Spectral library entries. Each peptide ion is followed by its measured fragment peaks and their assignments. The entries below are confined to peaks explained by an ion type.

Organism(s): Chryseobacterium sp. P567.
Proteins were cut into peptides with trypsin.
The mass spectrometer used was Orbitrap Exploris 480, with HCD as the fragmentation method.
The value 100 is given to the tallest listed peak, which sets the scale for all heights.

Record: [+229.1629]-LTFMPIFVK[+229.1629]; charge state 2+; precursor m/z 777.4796
230.170 ... 100.00 = tag ion
832.548 ... 97.00 = y5
376.276 ... 77.59 = y1
722.410 ... 72.23 = b4
591.370 ... 64.32 = b3
120.081 ... 46.25 = immonium F
343.254 ... 42.70 = b1
622.412 ... 40.23 = y3
444.302 ... 39.68 = b2
475.344 ... 28.27 = y2
315.259 ... 25.64 = a1
963.589 ... 25.48 = y6
1211.710 ... 23.41 = y8
694.415 ... 19.83 = a4
563.375 ... 18.09 = a3
932.548 ... 17.23 = b6
1079.616 ... 16.02 = b7
1110.657 ... 15.52 = y7
183.149 ... 11.24 = int. PI-CO
211.144 ... 10.40 = int. PI
1178.683 ... 10.30 = b8
573.360 ... 10.26 = b3-H2O
358.212 ... 8.64 = int. PIF
904.551 ... 7.85 = a6
735.496 ... 7.21 = y4
768.477 ... 6.07 = p-H2O 2+
1051.621 ... 4.74 = a7
416.308 ... 4.70 = a2
Chance of being right: 99%

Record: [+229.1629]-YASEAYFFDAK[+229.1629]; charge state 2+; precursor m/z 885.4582
230.170 ... 100.00 = tag ion
447.313 ... 55.42 = y2
376.276 ... 34.82 = y1
751.384 ... 25.60 = b5
393.234 ... 23.84 = b1
914.443 ... 22.85 = b6
680.346 ... 21.81 = b4
464.271 ... 20.87 = b2
1323.610 ... 18.30 = b9
136.076 ... 17.00 = immonium Y
856.474 ... 16.76 = y5
365.238 ... 16.56 = a1
120.081 ... 15.61 = immonium F
562.343 ... 14.66 = y3
1377.674 ... 13.52 = y10
1061.507 ... 12.03 = b7
1306.640 ... 11.99 = y9
709.402 ... 11.41 = y4
1019.534 ... 11.41 = y6
551.299 ... 10.73 = b3
1208.573 ... 10.66 = b8
652.346 ... 9.28 = a4
1090.574 ... 8.61 = y7
876.960 ... 6.69 = p-NH3 2+
723.386 ... 5.65 = a5
1219.596 ... 4.55 = y8
Chance of being right: 99%

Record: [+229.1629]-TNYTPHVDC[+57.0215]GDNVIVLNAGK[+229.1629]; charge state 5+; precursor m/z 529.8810
433.297 ... 100.00 = y2
802.353 ... 65.58 = b12 2+
376.276 ... 52.66 = y1
745.333 ... 37.02 = b11 2+
851.887 ... 35.78 = b13 2+
504.335 ... 35.32 = y3
185.165 ... 29.04 = int. VI-CO
709.372 ... 28.29 = b4
618.377 ... 25.00 = y4
213.160 ... 24.83 = int. VI
472.246 ... 23.41 = b6 2+
579.293 ... 20.54 = b8 2+
136.076 ... 19.79 = immonium Y
608.324 ... 19.47 = b3
445.261 ... 18.82 = b2
230.170 ... 16.87 = tag ion
601.351 ... 15.38 = y4-NH3
714.435 ... 14.21 = y5-NH3
731.461 ... 14.09 = y5
659.309 ... 11.64 = b9 2+
687.820 ... 11.16 = b10 2+
793.845 ... 11.07 = b12-NH3 2+
843.378 ... 10.60 = b13-NH3 2+
228.134 ... 9.16 = int. LN
943.484 ... 8.78 = b6
521.780 ... 8.47 = b7 2+
793.348 ... 7.70 = b12-H2O 2+
327.203 ... 6.86 = int. NVI
908.430 ... 6.66 = b14 2+
235.119 ... 6.30 = int. PH
186.124 ... 5.76 = int. NV-CO
1042.550 ... 5.50 = b7
110.071 ... 4.84 = immonium H
899.916 ... 4.75 = b14-NH3 2+
217.152 ... 4.65 = y2 2+
207.124 ... 4.37 = int. PH-CO
449.213 ... 4.37 = int. PHVD
813.503 ... 4.23 = y6-NH3
214.119 ... 4.14 = int. NV
842.880 ... 3.96 = b13-H2O 2+
252.670 ... 3.77 = y3 2+
513.326 ... 3.77 = y8-NH3 2+
158.092 ... 3.74 = int. NA-CO
186.087 ... 3.39 = int. NA
230.077 ... 3.38 = int. DN
691.361 ... 3.34 = b4-H2O
Chance of being right: 99%

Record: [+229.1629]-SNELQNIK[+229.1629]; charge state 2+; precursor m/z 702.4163
230.170 ... 100.00 = tag ion
376.276 ... 69.22 = y1
693.904 ... 64.18 = p-NH3 2+
915.471 ... 58.71 = b6
560.287 ... 58.47 = b3
801.429 ... 42.23 = b5
603.402 ... 36.93 = y3
673.371 ... 35.89 = b4
1028.556 ... 32.19 = b7
731.460 ... 30.49 = y4
844.544 ... 30.20 = y5
489.360 ... 25.77 = y2
693.410 ... 25.00 = p-H2O 2+
532.292 ... 22.20 = a3
317.202 ... 21.99 = b1
1087.630 ... 20.26 = y7
431.245 ... 17.85 = b2
1000.562 ... 10.55 = a7
645.376 ... 9.99 = a4
973.586 ... 9.57 = y6
773.434 ... 9.51 = a5
714.434 ... 8.74 = y4-NH3
289.207 ... 8.70 = a1
887.475 ... 6.58 = a6
403.250 ... 4.43 = a2
586.375 ... 4.11 = y3-NH3
898.442 ... 3.46 = b6-NH3
1070.603 ... 3.32 = y7-NH3
713.449 ... 3.27 = y4-H2O
244.093 ... 2.78 = int. NE
897.460 ... 2.40 = b6-H2O
242.150 ... 2.39 = int. LQ
955.572 ... 2.26 = y6-H2O
1011.525 ... 2.17 = b7-NH3
Chance of being right: 99%

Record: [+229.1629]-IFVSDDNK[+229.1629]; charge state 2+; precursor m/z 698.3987
230.170 ... 100.00 = tag ion
376.275 ... 56.83 = y1
490.320 ... 50.53 = b2
1053.539 ... 25.21 = y7
343.254 ... 25.14 = b1
807.403 ... 19.52 = y5
315.259 ... 18.60 = a1
605.344 ... 13.13 = y3
589.390 ... 11.96 = b3
791.449 ... 9.20 = b5
120.080 ... 6.08 = immonium F
720.371 ... 5.19 = y4
561.395 ... 4.44 = a3
676.424 ... 3.51 = b4
462.326 ... 3.45 = a2
Chance of being right: 95%